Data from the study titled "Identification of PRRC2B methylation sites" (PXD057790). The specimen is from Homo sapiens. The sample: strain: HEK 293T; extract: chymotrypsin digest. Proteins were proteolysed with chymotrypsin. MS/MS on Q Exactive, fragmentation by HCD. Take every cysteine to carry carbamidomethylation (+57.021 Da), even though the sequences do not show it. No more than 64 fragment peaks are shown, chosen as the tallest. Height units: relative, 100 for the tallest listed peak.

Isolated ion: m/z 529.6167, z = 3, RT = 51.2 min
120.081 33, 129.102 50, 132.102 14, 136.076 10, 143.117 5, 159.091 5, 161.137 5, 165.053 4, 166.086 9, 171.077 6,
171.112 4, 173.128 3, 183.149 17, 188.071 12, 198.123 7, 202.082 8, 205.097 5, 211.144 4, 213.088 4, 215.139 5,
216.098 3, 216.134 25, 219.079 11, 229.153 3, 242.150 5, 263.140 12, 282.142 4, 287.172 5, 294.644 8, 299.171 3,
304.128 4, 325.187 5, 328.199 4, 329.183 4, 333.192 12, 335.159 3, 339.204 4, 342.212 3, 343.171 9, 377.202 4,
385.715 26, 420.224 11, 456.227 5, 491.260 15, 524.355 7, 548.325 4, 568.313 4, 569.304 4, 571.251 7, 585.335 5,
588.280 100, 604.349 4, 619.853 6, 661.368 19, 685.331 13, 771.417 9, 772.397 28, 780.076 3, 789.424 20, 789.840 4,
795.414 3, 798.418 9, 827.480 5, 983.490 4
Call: DMKVNPIQGLASKW - 99%
Mods: none
Molecular formula: C71H115N19O20S
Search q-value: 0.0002
Precursor neutral mass: 1585.828 Da
Order not shown by the fragments: D1-N5
Interpreted peaks:
588.280,b5
772.397,y7-NH3
216.134,SK internal
789.424,y7
661.368,y6
183.149,PI-CO internal
491.260,y4
685.331,b6
333.192,y2
219.079,a2
420.224,y3
343.171,b6^2
771.417,y7-H2O
798.418,b7
294.644,b5^2
571.251,b5-NH3
198.123,SK-H2O internal
325.187,NPI internal
159.091,W immonium
205.097,y1
242.150,IQ internal
143.117,GL-CO internal
287.172,ASK internal
456.227,b4-H2O
339.204,PIQ internal
171.112,GL internal
983.490,b9
211.144,PI internal
604.349,y5
329.183,GLAS internal
342.212,KVN internal
299.171,IQG internal